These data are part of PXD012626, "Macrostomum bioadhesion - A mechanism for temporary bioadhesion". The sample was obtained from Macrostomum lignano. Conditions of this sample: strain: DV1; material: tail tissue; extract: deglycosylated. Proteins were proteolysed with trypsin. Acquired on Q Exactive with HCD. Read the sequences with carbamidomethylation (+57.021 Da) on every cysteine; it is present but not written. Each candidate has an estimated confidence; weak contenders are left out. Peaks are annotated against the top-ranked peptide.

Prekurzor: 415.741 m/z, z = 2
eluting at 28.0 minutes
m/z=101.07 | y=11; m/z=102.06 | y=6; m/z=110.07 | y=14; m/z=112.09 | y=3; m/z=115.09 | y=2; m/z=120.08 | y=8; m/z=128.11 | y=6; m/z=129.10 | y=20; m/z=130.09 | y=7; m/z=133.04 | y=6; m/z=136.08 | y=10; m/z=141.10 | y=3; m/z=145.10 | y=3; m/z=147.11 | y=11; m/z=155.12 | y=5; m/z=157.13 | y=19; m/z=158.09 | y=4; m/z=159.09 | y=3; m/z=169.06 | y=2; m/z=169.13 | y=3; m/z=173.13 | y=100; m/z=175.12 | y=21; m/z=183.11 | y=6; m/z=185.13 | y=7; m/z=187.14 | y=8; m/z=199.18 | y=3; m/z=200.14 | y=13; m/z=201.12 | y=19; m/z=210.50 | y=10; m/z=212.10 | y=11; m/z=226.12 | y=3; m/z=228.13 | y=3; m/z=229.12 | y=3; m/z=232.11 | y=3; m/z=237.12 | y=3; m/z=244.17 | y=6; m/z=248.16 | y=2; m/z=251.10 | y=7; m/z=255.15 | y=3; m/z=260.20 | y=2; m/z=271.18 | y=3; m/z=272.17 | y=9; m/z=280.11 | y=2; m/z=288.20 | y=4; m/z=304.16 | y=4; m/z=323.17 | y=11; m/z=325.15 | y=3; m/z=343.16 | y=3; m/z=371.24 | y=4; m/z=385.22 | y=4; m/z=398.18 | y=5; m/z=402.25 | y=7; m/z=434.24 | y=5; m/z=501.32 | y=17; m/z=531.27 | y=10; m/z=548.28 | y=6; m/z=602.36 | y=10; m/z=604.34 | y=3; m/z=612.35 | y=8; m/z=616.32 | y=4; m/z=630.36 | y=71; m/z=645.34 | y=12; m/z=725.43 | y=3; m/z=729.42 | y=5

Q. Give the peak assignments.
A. Imm-E at 102.06; Imm-R-NH3 at 112.09; y1-NH3 at 158.09; a2 at 173.13; y1 at 175.12; b2-H2O at 183.11; int. NL-CO at 200.14; b2 at 201.12; int. NL at 228.13; int. VE at 229.12; y2-NH3 at 271.18; y2 at 288.20; int. EVN-H2O at 325.15; int. EVN at 343.16; y3-NH3 at 385.22; y3 at 402.25; y4 at 501.32; y5-H2O at 612.35; y5 at 630.36; y6 at 729.42

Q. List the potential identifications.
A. TVEVNLR - 99%

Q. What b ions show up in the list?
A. b2.

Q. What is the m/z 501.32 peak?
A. m/z 501.32 is labelled y4, which refers to the last 4 residues (VNLR), charge 1+.

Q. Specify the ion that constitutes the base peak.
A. m/z 173.13 is labelled a2, which refers to the first 2 residues (TV), charge 1+, minus CO.